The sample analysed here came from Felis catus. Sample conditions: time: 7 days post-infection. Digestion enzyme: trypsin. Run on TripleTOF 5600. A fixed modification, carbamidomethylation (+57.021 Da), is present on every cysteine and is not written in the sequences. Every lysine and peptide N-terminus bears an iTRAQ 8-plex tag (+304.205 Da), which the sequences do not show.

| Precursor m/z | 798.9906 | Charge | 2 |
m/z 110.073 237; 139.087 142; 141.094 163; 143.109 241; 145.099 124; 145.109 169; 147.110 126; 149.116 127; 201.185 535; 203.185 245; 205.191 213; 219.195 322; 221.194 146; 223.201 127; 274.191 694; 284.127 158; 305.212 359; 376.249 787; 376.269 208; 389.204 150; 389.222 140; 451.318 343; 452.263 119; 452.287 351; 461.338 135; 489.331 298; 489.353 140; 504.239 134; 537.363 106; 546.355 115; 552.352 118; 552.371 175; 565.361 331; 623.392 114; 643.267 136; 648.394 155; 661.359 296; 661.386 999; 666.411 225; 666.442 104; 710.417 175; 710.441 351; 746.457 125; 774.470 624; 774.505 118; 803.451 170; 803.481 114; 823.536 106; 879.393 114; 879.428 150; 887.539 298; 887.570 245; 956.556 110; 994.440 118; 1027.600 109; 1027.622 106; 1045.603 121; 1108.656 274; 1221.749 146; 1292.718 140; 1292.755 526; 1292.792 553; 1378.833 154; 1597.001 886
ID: ALGDLISATK [99%]
Chemical formula: C57[13C]14H125N17[15N]2O21; Calculated monoisotopic mass: 1595.9708 Da; Precursor mass error: -2.6 ppm; Backbone bonds with an ion: 9 of 9; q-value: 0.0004; Stretches of unproven order: none
Marked peaks: whole tag (305.212) | b1 (376.249) | y1 (451.318) | a2 (461.338) | b2 (489.331) | b3 (546.355) | y2 (552.371) | y3 (623.392) | b4 (661.386) | y4 (710.441) | b5 (774.470) | b6 (887.539) | b7-H2O (956.556) | b8-H2O (1027.600) | b8 (1045.603) | y8 (1108.656) | y9 (1221.749)